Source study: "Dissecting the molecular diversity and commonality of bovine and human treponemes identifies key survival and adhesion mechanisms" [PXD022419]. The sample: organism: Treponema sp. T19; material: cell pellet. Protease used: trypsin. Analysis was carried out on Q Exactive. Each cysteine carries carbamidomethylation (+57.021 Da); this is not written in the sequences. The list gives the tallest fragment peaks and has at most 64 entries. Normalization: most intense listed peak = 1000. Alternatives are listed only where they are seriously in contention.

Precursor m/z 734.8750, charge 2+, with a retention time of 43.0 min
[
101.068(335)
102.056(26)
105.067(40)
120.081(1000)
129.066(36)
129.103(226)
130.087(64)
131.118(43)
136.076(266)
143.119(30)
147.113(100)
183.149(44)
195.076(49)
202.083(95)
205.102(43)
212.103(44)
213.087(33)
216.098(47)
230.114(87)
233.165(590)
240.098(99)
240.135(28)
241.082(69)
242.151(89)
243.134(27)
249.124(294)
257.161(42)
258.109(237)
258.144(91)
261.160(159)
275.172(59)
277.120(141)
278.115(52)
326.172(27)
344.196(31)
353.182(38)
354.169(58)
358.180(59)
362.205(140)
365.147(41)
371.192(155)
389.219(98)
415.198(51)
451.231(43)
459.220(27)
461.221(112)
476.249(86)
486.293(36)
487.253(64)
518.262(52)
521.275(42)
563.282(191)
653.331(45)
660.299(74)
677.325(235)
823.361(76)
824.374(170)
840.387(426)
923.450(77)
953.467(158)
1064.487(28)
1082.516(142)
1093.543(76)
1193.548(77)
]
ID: EFVGLVTSDKMDK
ID confidence: 90%
Not ruled out: EFVGIVTSDKMDK, probability 10%
Mass alone cannot separate the I and L versions.
Mods: none | Elemental formula: C64H105N15O22S | Calculated mass: 1467.7279 Da | Intensity explained: 31% | Backbone bonds with an ion: 6 of 12 | Residues the ladder does not order: E1-F2, G4-L5, T7-D9, K10-D12
What each peak is, taking the likeliest candidate:
a1	102.056
imm(F)	120.081
y1-18	129.103
y1-17	130.087
y1	147.113
a2	249.124
b2	277.120
b3-18	358.180
b4-18	415.198
y4	521.275
y7	824.374
y8	923.450
y10	1093.543